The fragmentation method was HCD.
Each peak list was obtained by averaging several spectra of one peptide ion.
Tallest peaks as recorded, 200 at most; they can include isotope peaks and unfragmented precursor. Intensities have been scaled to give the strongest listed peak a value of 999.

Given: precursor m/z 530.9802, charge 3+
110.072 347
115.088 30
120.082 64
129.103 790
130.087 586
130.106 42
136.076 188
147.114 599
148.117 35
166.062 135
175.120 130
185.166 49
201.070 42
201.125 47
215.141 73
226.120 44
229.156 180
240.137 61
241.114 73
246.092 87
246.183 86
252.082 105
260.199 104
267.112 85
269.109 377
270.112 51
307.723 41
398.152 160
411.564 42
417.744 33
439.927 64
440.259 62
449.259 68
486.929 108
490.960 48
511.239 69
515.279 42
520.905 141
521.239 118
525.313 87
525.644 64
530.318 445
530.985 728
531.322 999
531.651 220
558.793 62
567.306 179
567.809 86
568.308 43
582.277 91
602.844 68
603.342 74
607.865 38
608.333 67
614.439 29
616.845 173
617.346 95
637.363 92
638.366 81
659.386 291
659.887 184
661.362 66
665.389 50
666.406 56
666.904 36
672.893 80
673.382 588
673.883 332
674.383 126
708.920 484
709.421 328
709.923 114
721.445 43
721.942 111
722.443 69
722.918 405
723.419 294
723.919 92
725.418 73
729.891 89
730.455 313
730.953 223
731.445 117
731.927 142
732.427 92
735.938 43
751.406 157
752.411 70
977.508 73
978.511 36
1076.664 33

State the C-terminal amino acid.
Lysine, written K.

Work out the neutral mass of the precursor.
Evaluating 3 × (m/z − 1.00728) gives 1589.919 Da.

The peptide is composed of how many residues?
13 residues long.

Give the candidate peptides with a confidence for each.
MNIRPLHDRVIVK (very high)

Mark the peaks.
110.072 imm H, 129.103 y1-H2O, 130.087 y1-NH3, 130.106 y1-H2O isotope, 147.114 y1, 148.117 y1 isotope, 229.156 y2-NH3, 246.092 b2, 246.183 y2, 307.723 y5++, 515.279 b4, 525.313 precursor-NH3+++, 525.644 precursor-NH3+++ isotope, 530.985 precursor+++, 531.322 precursor+++ isotope, 531.651 precursor+++ 2nd isotope, 558.793 b9-NH3++, 567.306 b9++, 567.809 b9++ isotope, 568.308 b9++ 2nd isotope, 608.333 b10-NH3++, 614.439 y5, 616.845 b10++, 617.346 b10++ isotope, 673.382 b11++, 673.883 b11++ isotope, 674.383 b11++ 2nd isotope, 721.445 y12-H2O++, 721.942 y12-NH3++, 722.443 y12-NH3++ isotope, 722.918 b12++, 723.419 b12++ isotope, 723.919 b12++ 2nd isotope, 725.418 b6, 730.455 y12++, 730.953 y12++ isotope, 731.445 y12++ 2nd isotope, 977.508 b8, 978.511 b8 isotope, 1076.664 y9